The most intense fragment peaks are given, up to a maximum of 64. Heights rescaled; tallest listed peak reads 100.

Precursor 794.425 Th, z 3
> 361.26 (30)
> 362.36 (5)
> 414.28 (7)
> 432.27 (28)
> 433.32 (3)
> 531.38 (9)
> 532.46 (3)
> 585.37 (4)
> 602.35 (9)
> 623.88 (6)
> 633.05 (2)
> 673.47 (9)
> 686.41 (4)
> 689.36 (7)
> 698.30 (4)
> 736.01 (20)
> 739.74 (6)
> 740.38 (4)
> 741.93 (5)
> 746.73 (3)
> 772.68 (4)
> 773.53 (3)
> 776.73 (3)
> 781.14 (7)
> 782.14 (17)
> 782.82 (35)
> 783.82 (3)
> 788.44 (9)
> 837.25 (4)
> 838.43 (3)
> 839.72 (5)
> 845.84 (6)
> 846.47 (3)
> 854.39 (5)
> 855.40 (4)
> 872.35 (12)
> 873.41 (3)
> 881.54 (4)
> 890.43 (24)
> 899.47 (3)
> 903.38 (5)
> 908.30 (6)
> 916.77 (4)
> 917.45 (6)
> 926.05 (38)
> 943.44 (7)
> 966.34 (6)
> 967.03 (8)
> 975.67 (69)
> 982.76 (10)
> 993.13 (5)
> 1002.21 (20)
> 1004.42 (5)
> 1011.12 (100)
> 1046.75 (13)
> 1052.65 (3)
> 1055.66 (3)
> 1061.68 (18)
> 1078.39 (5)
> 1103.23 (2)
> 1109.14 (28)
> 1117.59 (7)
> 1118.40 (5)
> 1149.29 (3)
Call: SALQNATSVASSFLTTEAAVATIK [99%]
Mods: none | Intensity explained: 64% | Protein match: Chaperonin GroEL (groEL, A0A1M5YVS5) | Taxon: Butyrivibrio fibrisolvens | Measured neutral mass: 2380.253 Da | Order not shown by the fragments: S1-L3, Q4-T7, S8-V9, S11-L14, T15-E17, I23-K24
Fragment ions: 361.26 (y3) | 432.27 (y4) | 531.38 (y5) | 602.35 (y6) | 673.47 (y7) | 1055.66 (y21 2+) | 686.41 (b7) | 872.35 (b9) | 943.44 (b10) | 689.36 (b14 2+) | 926.05 (b19 2+) | 975.67 (b20 2+) | 1011.12 (b21 2+) | 1061.68 (b22 2+) | 414.28 (y4-H2O) | 982.76 (y20-H2O 2+) | 1046.75 (y21-H2O 2+) | 854.39 (b9-H2O) | 1002.21 (b21-H2O 2+) | 1109.14 (b23-H2O 2+) | 788.44 (parent-H2O 3+) | 362.36 (y3 isotope) | 433.32 (y4 isotope) | 532.46 (y5 isotope) | 873.41 (b9 isotope)

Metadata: Conditions of this sample: medium: YCFA medium. Cleaved with trypsin. The fragments were produced by CID. Low-resolution MS/MS; allow 0.5 m/z on fragment masses.